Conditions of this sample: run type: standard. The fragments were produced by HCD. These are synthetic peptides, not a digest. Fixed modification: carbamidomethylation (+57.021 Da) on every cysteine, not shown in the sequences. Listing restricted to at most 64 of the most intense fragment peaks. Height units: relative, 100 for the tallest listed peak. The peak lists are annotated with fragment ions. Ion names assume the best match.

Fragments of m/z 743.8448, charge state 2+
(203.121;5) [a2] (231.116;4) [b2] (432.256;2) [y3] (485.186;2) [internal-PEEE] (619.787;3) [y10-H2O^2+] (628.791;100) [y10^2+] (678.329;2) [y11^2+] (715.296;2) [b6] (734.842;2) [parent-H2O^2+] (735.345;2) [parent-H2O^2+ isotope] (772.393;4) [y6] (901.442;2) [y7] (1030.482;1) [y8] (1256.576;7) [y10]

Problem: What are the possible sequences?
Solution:
1. MVPEEEPQDREK | 0.99

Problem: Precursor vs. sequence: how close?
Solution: Theory gives m/z 743.8458; the error is then -1.3 ppm.

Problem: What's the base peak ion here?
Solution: You are looking at y10^2+ at m/z 628.791, which corresponds to the last 10 residues (PEEEPQDREK), charge 2+.